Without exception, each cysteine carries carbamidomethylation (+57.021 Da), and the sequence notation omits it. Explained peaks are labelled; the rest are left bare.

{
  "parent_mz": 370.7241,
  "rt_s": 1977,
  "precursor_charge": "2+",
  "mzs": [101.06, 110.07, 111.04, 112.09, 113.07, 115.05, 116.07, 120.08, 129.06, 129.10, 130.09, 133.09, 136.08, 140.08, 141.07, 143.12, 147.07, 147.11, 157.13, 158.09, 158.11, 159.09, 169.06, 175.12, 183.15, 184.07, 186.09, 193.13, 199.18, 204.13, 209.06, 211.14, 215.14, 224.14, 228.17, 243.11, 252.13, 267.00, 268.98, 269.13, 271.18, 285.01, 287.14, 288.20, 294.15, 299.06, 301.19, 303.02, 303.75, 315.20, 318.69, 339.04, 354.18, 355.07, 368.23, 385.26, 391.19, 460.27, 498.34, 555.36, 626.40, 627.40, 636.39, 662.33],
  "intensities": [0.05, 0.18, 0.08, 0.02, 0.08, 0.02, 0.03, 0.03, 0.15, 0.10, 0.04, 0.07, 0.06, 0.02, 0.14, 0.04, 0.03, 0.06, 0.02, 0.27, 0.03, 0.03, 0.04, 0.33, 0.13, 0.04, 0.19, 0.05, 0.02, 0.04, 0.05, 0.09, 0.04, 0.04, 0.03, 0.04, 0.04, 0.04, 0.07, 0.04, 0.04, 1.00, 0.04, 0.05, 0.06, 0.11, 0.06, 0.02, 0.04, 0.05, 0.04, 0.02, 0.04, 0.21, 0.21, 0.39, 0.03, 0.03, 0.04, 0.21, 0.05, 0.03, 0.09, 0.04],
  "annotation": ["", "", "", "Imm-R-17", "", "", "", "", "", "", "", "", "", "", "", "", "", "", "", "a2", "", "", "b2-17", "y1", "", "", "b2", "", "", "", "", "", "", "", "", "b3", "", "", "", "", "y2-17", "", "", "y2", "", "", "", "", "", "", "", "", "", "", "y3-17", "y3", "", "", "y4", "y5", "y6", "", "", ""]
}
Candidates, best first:
1) NAGLPIR - 0.99
Precursor error: -0.6 ppm
Backbone bonds with an ion: 6 of 6
Protein: Leucine-rich PPR motif-containing protein, mitochondrial (bsf, Q9VJ86)
Position in protein: 412-418
Protein's organism: Drosophila melanogaster
Precursor neutral mass: 739.434 Da
Residues the ladder does not order: none

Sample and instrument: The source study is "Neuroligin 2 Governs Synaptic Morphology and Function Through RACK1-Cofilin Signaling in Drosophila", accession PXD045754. The biological material was derived from Drosophila melanogaster. Sample conditions: extract: affinity pull-down. The proteins were cleaved with trypsin. Tandem mass spectra were obtained on Q Exactive by means of HCD fragmentation.